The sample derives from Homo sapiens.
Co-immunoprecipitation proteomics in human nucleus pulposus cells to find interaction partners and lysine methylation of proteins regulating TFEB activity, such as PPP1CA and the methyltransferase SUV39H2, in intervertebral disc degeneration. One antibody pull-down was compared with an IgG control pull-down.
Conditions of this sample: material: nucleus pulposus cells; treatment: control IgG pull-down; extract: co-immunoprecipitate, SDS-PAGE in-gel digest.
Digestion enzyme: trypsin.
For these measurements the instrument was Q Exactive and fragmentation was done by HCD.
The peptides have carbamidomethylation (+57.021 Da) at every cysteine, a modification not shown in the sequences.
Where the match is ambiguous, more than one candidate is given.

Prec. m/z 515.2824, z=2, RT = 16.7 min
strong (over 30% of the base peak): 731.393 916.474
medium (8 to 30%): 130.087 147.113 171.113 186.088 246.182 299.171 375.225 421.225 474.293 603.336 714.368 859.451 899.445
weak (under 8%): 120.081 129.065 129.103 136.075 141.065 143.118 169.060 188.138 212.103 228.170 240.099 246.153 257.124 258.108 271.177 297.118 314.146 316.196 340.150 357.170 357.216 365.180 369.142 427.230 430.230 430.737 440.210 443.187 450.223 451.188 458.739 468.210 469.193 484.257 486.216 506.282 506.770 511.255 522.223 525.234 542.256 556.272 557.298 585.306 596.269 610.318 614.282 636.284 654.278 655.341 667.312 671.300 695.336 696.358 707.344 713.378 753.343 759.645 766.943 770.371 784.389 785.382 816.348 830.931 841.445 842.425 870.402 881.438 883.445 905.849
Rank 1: QGLPATSDIK, probability 95%
PTMs: none
Mass error: +0.0 ppm
Matched intensity: 31%
From protein: Phospholipid-transporting ATPase IA (ATP8A1, Q9Y2Q0)
Organism: Homo sapiens
Assigned peaks: y1 147.113, y3 375.225, y7 731.393, b2 186.088, b3 299.171, b7 655.341, b8 770.371, b9 883.445, y1-H2O 129.103, y1-NH3 130.087, y3-H2O 357.216, y7-H2O 713.378, y7-NH3 714.368, b2-NH3 169.060, b8-NH3 753.343, a3 271.177, precursor-H2O²⁺ 506.282, precursor-NH3²⁺ 506.770